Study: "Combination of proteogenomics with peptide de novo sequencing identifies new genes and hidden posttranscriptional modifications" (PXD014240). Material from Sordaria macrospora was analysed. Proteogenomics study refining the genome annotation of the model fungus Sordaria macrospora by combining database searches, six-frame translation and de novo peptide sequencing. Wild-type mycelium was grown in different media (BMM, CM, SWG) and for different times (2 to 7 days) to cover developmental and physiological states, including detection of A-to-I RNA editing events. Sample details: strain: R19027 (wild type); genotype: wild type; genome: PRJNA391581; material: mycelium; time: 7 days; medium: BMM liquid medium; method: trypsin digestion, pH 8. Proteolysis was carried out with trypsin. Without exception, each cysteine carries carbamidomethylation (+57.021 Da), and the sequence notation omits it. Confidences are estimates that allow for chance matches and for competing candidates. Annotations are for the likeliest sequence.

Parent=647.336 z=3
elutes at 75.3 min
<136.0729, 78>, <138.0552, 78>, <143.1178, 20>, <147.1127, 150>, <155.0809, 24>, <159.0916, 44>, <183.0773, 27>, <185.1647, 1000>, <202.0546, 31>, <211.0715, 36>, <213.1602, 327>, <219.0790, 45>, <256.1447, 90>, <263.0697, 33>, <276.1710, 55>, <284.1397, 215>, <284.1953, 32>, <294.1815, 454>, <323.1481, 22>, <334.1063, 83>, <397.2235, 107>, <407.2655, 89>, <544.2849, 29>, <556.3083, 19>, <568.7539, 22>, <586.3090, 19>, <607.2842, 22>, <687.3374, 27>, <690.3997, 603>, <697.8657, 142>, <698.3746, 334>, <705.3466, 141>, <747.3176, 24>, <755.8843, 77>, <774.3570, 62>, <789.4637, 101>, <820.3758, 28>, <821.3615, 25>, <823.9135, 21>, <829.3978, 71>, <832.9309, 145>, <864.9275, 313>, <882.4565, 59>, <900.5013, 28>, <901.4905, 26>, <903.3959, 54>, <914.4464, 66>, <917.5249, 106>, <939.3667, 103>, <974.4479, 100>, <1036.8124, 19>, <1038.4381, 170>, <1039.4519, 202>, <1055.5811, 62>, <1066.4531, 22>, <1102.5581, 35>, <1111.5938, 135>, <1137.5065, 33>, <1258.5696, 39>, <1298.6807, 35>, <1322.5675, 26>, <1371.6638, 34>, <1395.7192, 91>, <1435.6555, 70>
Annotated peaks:
y1: 147.11
immonium W: 159.09
a2: 185.16
b2: 213.16
AM(ox) internal: 219.08
PW-CO internal: 256.14
M(ox)D internal: 263.07
y2-H2O: 276.17
PW internal: 284.14
b3: 284.20
y2: 294.18
GHQ internal: 323.15
AM(ox)D internal: 334.11
PWI internal: 397.22
y3: 407.27
y9++: 556.31
y5: 690.40
y11++: 697.87
PWGHQV internal: 705.35
y6: 789.46
y13-NH3++: 820.38
b14++: 823.91
b7: 829.40
y7-NH3: 900.50
y7: 917.52
y9: 1111.59
Interpretation: IVAM(ox)DPWGHQVPWIFK
Match confidence: secure
Mods: oxidation on M4
Chemical formula: C94H134N22O21S
Calculated mass: 1938.9815 Da
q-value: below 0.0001
Taxon: Sordaria macrospora
Residues the ladder does not order: I1-V2, M4-D5, P6-W7, G8-H9, P12-W13